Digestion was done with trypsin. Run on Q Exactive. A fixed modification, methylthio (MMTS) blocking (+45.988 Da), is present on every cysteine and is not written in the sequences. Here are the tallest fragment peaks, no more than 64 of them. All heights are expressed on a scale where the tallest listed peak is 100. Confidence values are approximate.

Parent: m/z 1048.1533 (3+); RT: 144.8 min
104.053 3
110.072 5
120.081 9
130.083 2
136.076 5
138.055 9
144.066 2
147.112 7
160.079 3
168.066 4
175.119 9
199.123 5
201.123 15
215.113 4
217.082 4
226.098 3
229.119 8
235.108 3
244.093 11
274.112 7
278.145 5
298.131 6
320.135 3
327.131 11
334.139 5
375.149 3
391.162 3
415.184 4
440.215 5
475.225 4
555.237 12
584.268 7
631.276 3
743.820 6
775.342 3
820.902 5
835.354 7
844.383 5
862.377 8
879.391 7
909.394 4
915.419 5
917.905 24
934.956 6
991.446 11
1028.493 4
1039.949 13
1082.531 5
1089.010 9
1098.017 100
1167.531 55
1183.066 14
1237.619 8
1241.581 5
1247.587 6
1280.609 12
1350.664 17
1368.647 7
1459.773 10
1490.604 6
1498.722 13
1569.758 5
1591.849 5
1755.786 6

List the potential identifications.
DISEGFEGIPNDIDAAFALPAHSYHGNER
Confidence: 99%
Close rivals: -

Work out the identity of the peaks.
imm H = 110.072; imm F = 120.081; imm Y = 136.076; y1 = 175.119; a2 = 201.123; SE internal = 217.082; b2 = 229.119; NE internal = 244.093; y5-17^2 = 298.131; PND internal = 327.131; EGF internal = 334.139; GFEG internal = 391.162; DIDA internal = 415.184; IPND internal = 440.215; y4 = 475.225; PNDID internal = 555.237; y10^2 = 584.268; b6-18 = 631.276; y6 = 775.342; y15^2 = 820.902; b8 = 835.354; y7 = 862.377; y17^2 = 934.956; y20-18^2 = 1089.010; y20^2 = 1098.017; y10 = 1167.531; y22^2 = 1183.066; y23^2 = 1247.587; y11 = 1280.609; y13 = 1498.722; y14 = 1569.758

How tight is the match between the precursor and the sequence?
Calculated m/z: 1048.1549; error: -1.5 ppm.

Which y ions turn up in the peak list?
y1, y4, y6, y7, y10, y11, y13, y14, y15, y17, y20, y22 and y23.